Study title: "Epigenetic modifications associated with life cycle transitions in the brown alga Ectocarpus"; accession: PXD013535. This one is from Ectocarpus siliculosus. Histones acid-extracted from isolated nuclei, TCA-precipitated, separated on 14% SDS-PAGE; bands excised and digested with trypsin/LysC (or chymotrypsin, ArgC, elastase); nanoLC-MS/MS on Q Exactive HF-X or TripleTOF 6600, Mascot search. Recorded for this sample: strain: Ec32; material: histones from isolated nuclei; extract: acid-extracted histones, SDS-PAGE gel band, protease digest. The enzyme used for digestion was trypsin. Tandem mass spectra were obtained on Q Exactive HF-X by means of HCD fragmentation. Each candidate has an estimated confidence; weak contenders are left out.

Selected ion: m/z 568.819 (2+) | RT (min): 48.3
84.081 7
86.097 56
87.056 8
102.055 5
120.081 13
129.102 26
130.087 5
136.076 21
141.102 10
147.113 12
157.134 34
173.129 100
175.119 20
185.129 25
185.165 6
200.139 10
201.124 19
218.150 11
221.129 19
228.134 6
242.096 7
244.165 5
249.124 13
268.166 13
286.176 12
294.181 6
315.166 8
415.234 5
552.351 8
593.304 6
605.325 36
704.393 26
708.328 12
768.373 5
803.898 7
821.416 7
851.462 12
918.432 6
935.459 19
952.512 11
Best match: ALTFVGSSGVAK
Certainty: 0.99
Alternative assignments: -
PTMs: none
Elemental formula: C51H85N13O16
Share of listed intensity explained: 58%
Bonds covered: 6 of 11
From protein: methylmalonate-semialdehyde dehydrogenase (CoA acylating) (Esi_0032_0021, D7FX05)
Position in protein: 236-247
Stretches of unproven order: A1-L2, G6-V10
Peaks accounted for:
  84.081 immonium K-NH3
  86.097 immonium L/I
  120.081 immonium F
  129.102 y(1)-H2O
  130.087 y(1)-NH3
  147.113 y(1)
  157.134 a(2)
  185.129 b(2)
  200.139 y(2)-H2O
  201.124 y(2)-NH3
  218.150 y(2)
  221.129 int TF-CO
  228.134 int GVA
  249.124 int TF
  268.166 b(3)-H2O
  286.176 b(3)
  415.234 b(4)-H2O
  605.325 y(7)
  704.393 y(8)
  851.462 y(9)
  952.512 y(10)
Further peaks fit a co-eluting peptide: SINLDNNAFK, charge 2, m/z 568.29; its peaks: y(2) 294.181, b(3) 315.166, y(5) 593.304, y(6) 708.328, y(7) 821.416, y(8) 935.459